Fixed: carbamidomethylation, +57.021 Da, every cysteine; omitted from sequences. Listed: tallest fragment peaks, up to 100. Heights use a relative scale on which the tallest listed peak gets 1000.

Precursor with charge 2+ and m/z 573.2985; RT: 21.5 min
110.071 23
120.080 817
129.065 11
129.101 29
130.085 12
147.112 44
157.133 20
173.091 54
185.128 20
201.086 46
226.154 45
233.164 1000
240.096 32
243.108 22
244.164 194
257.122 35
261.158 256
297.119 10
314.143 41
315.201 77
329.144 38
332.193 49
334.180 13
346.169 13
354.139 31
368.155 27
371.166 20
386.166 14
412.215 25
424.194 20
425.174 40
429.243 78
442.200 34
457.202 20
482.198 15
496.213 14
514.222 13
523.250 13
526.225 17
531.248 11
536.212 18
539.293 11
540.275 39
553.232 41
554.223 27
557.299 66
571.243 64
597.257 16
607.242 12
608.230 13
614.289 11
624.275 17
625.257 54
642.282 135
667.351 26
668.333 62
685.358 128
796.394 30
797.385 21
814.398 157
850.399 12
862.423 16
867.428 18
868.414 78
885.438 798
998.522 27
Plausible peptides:
* FIAEQQNAPK (99%)
Calculated monoisotopic mass: 1144.5877 Da
Precursor error: -4.6 ppm
Backbone bonds with an ion: 9 of 9
Observed mass: 1144.582 Da
Peak labels:
- y1 +K, 147.112
- y2 +P, 244.164
- y3 +A, 315.201
- y4 +N, 429.243
- y5 +Q, 557.299
- y6 +Q, 685.358
- y7 +E, 814.398
- y8 +A, 885.438
- y9 +I, 998.522
- b2 +FI, 261.158
- b3 +A, 332.193
- y1-H2O, 129.101
- y1-NH3, 130.085
- y2-H2O, 226.154
- y4-NH3, 412.215
- y5-NH3, 540.275
- y6-NH3, 668.333
- y7-H2O, 796.394
- y8-H2O, 867.428
- y8-NH3, 868.414
- a2, 233.164
- internal IA-CO, 157.133
- internal AE-CO, 173.091
- internal IA, 185.128
- internal AE, 201.086
- internal QN, 243.108
- internal QQ, 257.122
- internal QNA, 314.143
- internal AEQ, 329.144
- internal EQQ-H2O, 368.155
- internal QQN, 371.166
- internal EQQ, 386.166
- internal QQNA, 442.200
- internal AEQQ, 457.202
- immonium F, 120.080

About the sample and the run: Proteins were cut into peptides with trypsin. Instrument: Orbitrap Exploris 480; fragmentation: HCD.